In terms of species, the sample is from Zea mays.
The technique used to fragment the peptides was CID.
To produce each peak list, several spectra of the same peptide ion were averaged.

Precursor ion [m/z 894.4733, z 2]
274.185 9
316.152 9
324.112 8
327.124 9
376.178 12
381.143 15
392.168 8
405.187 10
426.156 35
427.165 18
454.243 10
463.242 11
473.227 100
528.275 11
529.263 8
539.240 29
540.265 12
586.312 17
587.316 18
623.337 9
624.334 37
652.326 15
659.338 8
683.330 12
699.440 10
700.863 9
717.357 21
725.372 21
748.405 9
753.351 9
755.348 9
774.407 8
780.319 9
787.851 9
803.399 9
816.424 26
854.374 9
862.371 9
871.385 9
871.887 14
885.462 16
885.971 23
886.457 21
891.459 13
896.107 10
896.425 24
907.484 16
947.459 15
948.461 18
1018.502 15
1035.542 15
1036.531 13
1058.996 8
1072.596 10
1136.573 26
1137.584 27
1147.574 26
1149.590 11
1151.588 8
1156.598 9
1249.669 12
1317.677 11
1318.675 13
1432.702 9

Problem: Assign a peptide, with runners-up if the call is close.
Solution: ALANTGITVMVMLPNDK
Reliability: 0.99

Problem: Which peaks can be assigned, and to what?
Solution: 473.227 y4, 624.334 b7-NH3, 816.424 y7, 1147.574 y10, 885.971 precursor-H2O^2 isotope, 717.357 y6, 725.372 b8-NH3, 948.461 y8 isotope, 586.312 y5, 885.462 precursor-H2O^2, 947.459 y8, 1318.675 y12 isotope, 376.178 y3, 528.275 b6, 1317.677 y12, 700.863 y13-H2O^2, 623.337 b7-H2O, 327.124 internal PND, 659.338 y12^2

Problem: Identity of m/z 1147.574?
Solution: What appears at m/z 1147.574 is y10, namely the last 10 residues (TVMVMLPNDK), charge 1+.

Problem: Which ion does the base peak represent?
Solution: m/z 473.227 corresponds to y4, i.e. the last 4 residues (PNDK), charge 1+.

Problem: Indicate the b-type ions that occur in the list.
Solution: b6.